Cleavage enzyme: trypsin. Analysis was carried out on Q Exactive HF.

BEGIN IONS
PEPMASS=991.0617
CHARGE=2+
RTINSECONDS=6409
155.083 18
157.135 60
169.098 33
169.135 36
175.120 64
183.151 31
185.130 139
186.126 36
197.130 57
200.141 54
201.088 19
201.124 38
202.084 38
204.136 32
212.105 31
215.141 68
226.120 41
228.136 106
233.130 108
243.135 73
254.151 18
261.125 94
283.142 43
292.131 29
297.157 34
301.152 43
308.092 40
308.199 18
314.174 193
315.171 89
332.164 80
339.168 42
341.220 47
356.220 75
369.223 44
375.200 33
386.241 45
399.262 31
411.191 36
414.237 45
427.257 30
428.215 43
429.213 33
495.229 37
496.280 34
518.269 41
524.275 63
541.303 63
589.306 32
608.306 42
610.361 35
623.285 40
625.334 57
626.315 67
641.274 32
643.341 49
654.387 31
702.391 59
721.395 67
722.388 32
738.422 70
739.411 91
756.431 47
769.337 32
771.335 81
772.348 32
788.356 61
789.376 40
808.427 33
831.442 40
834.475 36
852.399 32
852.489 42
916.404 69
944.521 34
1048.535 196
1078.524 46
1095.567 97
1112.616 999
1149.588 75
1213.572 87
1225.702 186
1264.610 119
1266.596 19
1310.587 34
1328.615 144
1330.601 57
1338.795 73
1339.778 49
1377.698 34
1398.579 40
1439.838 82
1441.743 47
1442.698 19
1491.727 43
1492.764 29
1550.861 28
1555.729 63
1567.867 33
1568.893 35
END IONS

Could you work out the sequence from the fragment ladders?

Given a precursor m/z of 991.0617 and a charge of 2+, the neutral mass equals 1980.109 Da.

y series, read from the C-terminus, starting from water plus a proton (19.018):
y1 175.120: +156.102 = R
y(n) 518.269: +343.149 = a gap, not read here
y(n) 589.306: +71.037 = A
y(n) 702.391: +113.085 = L/I
y(n) 831.442: +129.051 = E
y(n) 944.521: +113.079 = L/I
y(n) 1112.616: +168.095 = a gap consistent with A + P
y(n) 1225.702: +113.086 = L/I
y(n) 1338.795: +113.093 = L/I
y(n) 1439.838: +101.043 = T
Step from the final y ion to the whole peptide (MH+): 541.28 = a gap, not read here

Beginning at a proton (1.007), read the b ions from the N-terminus:
b2 201.124: +200.117 = a gap consistent with L/I + S, or T + V
b3 315.171: +114.047 = N
b4 414.237: +99.066 = V
b6 643.341: +229.104 = a gap consistent with Q + T
b7 756.431: +113.090 = L/I

Given the precursor mass, the b ion at 414.237 and the y ion at 1439.838 break bonds that are 128.05 apart: Q

So far the sequence reads [200.117 Da]NVQTLL[168.095 Da]LELA[343.149 Da]R, with masses in place of the unread parts. L stands for leucine or isoleucine, which have the same mass.

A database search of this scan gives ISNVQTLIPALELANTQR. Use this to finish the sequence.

IS weighs 200.116, for the gap of 200.117.
PA weighs 168.090, for the gap of 168.095.
NTQ weighs 343.149, for the gap of 343.149.
The whole peptide comes to 1980.100 Da, against 1980.109 measured.

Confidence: very high, 99%
Marked peaks:
  175.120 y1
  201.124 b2
  283.142 internal-SNV-H2O
  297.157 b3-H2O
  301.152 internal-SNV
  314.174 internal-ALE
  315.171 b3
  356.220 internal-LEL
  386.241 a4
  414.237 b4
  427.257 internal-ALEL
  428.215 internal-ELAN
  429.213 internal-SNVQ
  518.269 y4
  524.275 b5-H2O
  589.306 y5
  625.334 b6-H2O
  626.315 b6-NH3
  643.341 b6
  702.391 y6
  738.422 b7-H2O
  739.411 b7-NH3
  756.431 b7
  831.442 y7
  852.489 b8-NH3
  944.521 y8
  1095.567 y10-NH3
  1112.616 y10
  1225.702 y11
  1338.795 y12
  1439.838 y13
  1550.861 y14-NH3
  1567.867 y14